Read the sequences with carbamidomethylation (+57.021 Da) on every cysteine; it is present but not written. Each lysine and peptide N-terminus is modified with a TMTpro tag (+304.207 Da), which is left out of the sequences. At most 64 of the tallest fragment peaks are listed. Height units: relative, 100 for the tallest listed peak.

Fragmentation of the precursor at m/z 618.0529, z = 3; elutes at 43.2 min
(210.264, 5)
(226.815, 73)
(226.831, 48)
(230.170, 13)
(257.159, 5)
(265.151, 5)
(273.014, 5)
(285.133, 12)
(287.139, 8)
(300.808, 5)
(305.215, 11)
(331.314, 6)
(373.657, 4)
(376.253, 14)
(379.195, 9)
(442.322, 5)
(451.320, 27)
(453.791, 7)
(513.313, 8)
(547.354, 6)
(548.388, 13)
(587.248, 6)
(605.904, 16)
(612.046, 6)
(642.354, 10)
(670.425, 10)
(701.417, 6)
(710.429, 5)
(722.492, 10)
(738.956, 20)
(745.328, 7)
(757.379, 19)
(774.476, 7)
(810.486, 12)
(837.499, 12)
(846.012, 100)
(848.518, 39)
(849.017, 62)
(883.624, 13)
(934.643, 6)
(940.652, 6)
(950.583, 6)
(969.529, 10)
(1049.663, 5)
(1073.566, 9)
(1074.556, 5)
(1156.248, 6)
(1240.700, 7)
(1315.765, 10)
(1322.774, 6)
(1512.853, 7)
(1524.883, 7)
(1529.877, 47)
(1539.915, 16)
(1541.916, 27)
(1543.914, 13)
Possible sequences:
1. AHEDVIKK (confidence 50%)
2. AHEDVLKK (confidence 50%)
Mass alone cannot separate the I and L versions.
Peaks accounted for, taking the likeliest candidate: y(1) 451.320, y(7)^2 738.956, b(4) 757.379, y(5)^2 605.904, b(1) 376.253, y(2) 883.624, y(4)^2 548.388, whole tag 305.215, y(6)^2 670.425, b(6) 969.529, b(3) 642.354, b(4)^2 379.195, b(2) 513.313, precursor-H2O^3 612.046, b(7)^2 701.417, b(2)^2 257.159

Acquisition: The sample is from Bdellovibrio bacteriovorus HD100. Conditions of this sample: strain: HD100 and K-12 MG1655; material: cell pellet; genotype: wild type; medium: Ca/HEPES buffer. The digesting enzyme was trypsin. Instrument for these spectra: Orbitrap Fusion Lumos.